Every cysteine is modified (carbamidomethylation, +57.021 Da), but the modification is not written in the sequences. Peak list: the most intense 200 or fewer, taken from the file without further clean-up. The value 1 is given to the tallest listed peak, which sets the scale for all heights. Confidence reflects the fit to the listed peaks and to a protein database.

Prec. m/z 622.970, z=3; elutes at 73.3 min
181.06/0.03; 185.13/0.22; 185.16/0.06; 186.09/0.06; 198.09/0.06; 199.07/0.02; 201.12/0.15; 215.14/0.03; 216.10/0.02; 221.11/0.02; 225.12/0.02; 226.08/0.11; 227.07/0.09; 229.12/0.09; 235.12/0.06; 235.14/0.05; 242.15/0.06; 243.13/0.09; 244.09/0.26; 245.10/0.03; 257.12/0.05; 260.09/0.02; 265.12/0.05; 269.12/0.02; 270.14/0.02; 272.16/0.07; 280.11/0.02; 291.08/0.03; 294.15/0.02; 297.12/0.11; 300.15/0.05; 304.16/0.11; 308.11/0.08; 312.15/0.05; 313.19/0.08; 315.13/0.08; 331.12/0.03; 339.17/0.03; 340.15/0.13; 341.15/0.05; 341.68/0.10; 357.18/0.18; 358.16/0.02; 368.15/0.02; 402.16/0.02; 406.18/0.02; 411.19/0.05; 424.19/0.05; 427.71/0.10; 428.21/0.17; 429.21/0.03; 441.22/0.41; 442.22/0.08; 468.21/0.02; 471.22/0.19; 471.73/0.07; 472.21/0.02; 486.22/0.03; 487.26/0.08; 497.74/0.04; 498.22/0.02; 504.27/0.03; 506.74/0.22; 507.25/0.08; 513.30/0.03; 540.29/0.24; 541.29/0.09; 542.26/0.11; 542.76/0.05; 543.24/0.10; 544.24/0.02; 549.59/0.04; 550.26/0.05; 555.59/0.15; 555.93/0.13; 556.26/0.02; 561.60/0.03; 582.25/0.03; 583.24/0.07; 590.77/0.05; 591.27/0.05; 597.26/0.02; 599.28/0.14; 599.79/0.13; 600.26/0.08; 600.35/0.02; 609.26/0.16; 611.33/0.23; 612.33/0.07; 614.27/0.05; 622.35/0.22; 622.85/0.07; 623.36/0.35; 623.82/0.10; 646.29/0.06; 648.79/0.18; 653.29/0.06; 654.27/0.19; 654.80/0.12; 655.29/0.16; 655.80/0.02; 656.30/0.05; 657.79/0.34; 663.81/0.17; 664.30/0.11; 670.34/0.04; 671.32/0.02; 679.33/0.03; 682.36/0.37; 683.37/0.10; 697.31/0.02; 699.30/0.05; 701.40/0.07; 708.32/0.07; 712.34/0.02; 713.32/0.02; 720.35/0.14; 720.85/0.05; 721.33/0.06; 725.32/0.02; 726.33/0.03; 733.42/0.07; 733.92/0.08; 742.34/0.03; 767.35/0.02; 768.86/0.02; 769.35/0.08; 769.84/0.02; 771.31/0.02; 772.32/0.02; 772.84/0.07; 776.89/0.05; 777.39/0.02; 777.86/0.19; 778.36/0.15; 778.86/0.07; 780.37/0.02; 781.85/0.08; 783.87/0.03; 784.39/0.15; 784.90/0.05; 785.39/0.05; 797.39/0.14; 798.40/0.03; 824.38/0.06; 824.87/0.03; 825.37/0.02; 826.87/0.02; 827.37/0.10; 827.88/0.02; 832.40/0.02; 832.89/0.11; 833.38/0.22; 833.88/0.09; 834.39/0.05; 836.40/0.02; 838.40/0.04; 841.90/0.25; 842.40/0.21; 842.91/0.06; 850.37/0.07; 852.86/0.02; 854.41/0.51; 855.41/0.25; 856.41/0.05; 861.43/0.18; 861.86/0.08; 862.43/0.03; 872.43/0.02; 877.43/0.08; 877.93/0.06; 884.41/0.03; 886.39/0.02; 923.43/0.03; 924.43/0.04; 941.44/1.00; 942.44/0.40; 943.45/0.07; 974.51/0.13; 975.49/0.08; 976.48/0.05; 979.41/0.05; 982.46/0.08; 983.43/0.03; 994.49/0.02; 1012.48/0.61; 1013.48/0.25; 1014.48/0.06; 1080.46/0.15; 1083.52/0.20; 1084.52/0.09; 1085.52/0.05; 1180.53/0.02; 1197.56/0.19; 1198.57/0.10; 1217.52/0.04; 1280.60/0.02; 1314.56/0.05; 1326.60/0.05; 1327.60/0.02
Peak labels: 941.44 y9, 1012.48 y10, 854.41 y8, 441.22 y3, 942.44 y9 iso1, 682.36 y6, 244.09 internal QD, 855.41 y8 iso1, 1013.48 y10 iso1, 540.29 y4, 611.33 y5, 833.38 y16-NH3++, 506.74 y10++, 185.13 b2, 1083.52 y11, 1197.56 y12, 471.22 y9++, 777.86 y15++, 357.18 internal LQD, 663.81 y13++, 428.21 b4, 655.29 y13-NH3++, 201.12 internal DL-CO, 778.36 y15++ iso1, 784.39 b7, 599.28 y12++, 720.35 y14++, 797.39 y7, 599.79 y12++ iso1, 340.15 internal DLE-H2O, 654.80 y13-H2O++, 664.30 y13++ iso1, 304.16 y2, 832.89 y16-H2O++, 542.26 y11++, 297.12 internal ENA-H2O, 427.71 y8++, 683.37 y6 iso1, 341.68 y6++, 833.88 y16-NH3++ iso1, 1084.52 y11 iso1, 541.29 y4 iso1, 243.13 internal LE, 229.12 internal DL, 315.13 internal ENA, 507.25 y10++ iso1, 442.22 y3 iso1, 313.19 b3, 769.35 y15-NH3++, 471.73 y9++ iso1, 943.45 y9 iso2, 612.33 y5 iso1, 778.86 y15++ iso2, 186.09 internal NA, 1014.48 y10 iso2, 242.15 internal LQ, 198.09 internal ASG-H2O, 542.76 y11++ iso1, 341.15 internal DLE-H2O iso1, 1326.60 y13, 720.85 y14++ iso1, 411.19 b4-NH3, 424.19 y3-NH3, 590.77 y12-NH3++, 785.39 b7 iso1, 856.41 y8 iso2, 257.12 internal NAA, 591.27 y12-NH3++ iso1, 670.34 b6, 838.40 b8-NH3, 497.74 y10-H2O++, 215.14 internal LE-CO, 798.40 y7 iso1, 331.12 internal ASGD, 486.22 internal QDLE, 561.60 y16+++, 429.21 b4 iso1, 923.43 y9-H2O, 245.10 internal QD iso1, 216.10 internal ASG, 221.11 y3++, 780.37 y7-NH3, 358.16 internal DLE, 260.09 internal SGD, 1180.53 y12-NH3, 1327.60 y13 iso1, 768.86 y15-H2O++, 225.12 internal LE-H2O, 655.80 y13-NH3++ iso1, 472.21 internal DLEN, 836.40 y8-H2O, 767.35 b7-NH3
Match: ALQDLENAASGDAAVHQ(deam)R [secure]
Modified residues: deamidation on Q17
Formula: C76H123N25O30
Explained intensity: 62%
Bonds covered: 15 of 17
Taxon: Homo sapiens
Precursor neutral mass: 1865.888 Da
Order not fixed by the main ion series: A1-L2, Q17-R18

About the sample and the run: This sample is of Homo sapiens origin. Recorded for this sample: run type: fraction series; material: cell lysate tryptic digest; method: 2D SCX-RP UHPLC-MS/MS, long gradients; fraction: SCX 50 mM salt step. The enzyme used for digestion was trypsin. The experiment used HCD for fragmentation.